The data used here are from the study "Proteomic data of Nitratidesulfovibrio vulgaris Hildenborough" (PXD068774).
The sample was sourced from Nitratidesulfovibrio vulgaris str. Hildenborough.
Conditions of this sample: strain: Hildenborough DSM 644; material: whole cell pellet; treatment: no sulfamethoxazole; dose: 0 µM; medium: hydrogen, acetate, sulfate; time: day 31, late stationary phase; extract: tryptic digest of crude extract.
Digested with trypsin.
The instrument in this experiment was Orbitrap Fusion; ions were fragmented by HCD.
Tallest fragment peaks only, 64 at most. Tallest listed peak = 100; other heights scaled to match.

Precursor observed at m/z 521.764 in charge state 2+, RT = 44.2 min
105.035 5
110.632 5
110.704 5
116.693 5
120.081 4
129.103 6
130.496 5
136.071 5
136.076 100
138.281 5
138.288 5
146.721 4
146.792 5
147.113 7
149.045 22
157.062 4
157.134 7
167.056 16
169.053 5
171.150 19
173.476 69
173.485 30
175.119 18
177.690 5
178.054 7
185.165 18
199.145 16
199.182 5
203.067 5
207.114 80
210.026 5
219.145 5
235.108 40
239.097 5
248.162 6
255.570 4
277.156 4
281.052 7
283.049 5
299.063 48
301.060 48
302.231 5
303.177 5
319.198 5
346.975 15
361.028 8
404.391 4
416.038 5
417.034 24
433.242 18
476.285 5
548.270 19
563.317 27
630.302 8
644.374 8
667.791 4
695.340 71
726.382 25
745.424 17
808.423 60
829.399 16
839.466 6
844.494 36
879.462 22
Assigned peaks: y(1) 147.113 | y(2) 248.162 | y(3) 319.198 | y(4) 433.242 | y(5) 548.270 | y(6) 695.340 | y(7) 808.423 | y(8) 879.462 | b(2) 235.108 | y(1)-H2O 129.103 | a(2) 207.114 | immonium F 120.081 | immonium Y 136.076
Ranking:
  YAIFDNATK (confidence 99%)
Modified residues: none
Molecular formula: C48H71N11O15
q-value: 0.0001
From protein: D-lactate dehydrogenase (cytochrome) (DVU_0253, Q72FG1)
Measured neutral mass: 1041.513 Da
Order taken from the database: none
Looks chimeric with: SDLYSSLTR, 2+, precursor 521.26. Ions: y(1) 175.119 | b(2) 203.067 | y(4) 476.285 | y(5) 563.317 | y(6) 726.382 | y(7) 839.466